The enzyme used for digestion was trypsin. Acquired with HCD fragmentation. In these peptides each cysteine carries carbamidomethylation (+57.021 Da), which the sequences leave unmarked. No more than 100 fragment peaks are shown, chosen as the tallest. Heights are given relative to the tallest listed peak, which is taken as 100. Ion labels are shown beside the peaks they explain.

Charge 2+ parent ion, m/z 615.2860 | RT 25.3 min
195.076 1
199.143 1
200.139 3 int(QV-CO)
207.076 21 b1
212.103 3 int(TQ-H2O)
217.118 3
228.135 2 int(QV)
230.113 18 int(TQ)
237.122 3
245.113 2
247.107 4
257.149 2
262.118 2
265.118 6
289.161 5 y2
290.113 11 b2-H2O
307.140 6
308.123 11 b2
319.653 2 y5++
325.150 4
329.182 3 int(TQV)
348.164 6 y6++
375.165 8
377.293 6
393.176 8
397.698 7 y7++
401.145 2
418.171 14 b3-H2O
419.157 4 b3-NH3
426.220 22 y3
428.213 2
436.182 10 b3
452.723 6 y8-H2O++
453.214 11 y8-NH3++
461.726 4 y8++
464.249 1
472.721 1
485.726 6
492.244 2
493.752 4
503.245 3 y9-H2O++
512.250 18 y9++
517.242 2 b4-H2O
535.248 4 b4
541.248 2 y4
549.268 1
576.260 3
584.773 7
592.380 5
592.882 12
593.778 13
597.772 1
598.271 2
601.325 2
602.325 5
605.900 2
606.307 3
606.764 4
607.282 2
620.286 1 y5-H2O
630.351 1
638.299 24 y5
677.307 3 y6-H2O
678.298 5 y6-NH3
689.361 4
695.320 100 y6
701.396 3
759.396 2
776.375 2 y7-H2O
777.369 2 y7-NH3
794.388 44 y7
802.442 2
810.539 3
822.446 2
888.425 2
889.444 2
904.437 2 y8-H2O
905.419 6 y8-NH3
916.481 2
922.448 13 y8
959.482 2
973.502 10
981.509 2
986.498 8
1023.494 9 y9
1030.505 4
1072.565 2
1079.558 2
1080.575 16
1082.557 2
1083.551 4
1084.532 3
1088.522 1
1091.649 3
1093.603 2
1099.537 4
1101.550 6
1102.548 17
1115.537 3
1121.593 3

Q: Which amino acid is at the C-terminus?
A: Arginine (R)

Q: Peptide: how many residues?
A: It has 10 residues.

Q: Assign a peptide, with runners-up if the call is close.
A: {"(carb)-YTQVGPDHNR": "very strong, 99%"}

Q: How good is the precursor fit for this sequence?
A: The computed m/z is 615.2865; the error is therefore -0.9 ppm.